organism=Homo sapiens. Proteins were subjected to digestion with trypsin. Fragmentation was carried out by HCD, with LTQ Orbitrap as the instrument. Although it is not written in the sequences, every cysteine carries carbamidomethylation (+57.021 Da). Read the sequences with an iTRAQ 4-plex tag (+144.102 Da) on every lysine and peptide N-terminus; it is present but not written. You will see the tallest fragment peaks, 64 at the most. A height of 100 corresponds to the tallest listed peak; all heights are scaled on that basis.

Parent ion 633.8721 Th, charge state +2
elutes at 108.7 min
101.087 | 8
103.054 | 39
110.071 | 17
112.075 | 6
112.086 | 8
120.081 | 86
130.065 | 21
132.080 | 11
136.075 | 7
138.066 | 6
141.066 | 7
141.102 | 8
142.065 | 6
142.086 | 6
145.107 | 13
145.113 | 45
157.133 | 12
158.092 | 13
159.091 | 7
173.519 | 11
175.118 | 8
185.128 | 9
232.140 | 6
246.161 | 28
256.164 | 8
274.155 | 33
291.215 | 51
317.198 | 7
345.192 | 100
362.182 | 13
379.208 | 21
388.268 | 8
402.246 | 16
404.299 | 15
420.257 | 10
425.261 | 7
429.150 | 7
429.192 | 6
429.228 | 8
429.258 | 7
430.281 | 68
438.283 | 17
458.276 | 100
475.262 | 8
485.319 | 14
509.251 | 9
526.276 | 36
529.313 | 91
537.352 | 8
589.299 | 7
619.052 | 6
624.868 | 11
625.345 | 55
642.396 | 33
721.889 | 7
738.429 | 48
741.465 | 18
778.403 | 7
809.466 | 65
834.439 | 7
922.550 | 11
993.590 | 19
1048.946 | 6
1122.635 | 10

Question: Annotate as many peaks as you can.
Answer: 175.12 -> y1, 232.14 -> y2, 379.21 -> y3, 526.28 -> y4, 625.35 -> y5, 738.43 -> y6, 809.47 -> y7, 922.55 -> y8, 993.59 -> y9, 274.16 -> b1, 345.19 -> b2, 458.28 -> b3, 529.31 -> b4, 642.40 -> b5, 741.47 -> b6, 158.09 -> y1-NH3, 362.18 -> y3-NH3, 509.25 -> y4-NH3, 246.16 -> a1, 317.20 -> a2, 430.28 -> a3, 624.87 -> precursor-H2O²⁺, 157.13 -> int. AL-CO, 185.13 -> int. AL, 256.16 -> int. ALA, 112.09 -> Imm-R-NH3, 120.08 -> Imm-F

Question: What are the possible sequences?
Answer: EALAIVFFGR (firm)

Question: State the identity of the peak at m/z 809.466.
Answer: m/z 809.466 represents y7, namely the last 7 residues (AIVFFGR), charge 1+.

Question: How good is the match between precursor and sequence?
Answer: The calculated m/z is 633.8700, so the error is +3.4 ppm.